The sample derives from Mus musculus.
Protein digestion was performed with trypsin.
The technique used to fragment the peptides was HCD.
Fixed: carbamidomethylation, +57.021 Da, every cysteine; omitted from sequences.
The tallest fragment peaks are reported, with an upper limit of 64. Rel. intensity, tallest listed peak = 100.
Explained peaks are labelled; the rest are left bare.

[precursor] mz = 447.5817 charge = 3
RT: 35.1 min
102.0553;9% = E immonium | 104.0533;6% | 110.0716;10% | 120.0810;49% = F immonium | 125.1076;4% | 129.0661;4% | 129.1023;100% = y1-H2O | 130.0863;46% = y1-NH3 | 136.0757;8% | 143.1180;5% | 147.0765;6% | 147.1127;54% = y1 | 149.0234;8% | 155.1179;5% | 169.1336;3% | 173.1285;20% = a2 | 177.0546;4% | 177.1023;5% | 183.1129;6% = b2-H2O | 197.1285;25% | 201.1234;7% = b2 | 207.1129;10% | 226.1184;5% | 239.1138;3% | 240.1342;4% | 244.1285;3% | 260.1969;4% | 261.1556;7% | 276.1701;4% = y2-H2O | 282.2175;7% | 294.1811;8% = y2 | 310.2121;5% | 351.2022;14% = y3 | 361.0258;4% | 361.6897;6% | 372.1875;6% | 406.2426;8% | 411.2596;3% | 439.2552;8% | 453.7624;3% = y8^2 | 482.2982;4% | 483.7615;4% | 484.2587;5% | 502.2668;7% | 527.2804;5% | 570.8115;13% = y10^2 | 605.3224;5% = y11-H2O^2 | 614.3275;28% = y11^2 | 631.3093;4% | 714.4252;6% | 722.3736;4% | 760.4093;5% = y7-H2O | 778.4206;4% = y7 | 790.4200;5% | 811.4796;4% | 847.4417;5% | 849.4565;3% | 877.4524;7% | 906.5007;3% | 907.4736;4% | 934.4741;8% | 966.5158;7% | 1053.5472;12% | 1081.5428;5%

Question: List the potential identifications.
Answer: LSSFKRAAEGFK
Assignment confidence: firm

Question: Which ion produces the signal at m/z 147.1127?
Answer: That's y1 at m/z 147.1127, in other words the last residue (K), charge 1+.

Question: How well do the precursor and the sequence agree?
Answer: The error is -1.2 ppm, given a calculated m/z of 447.5822.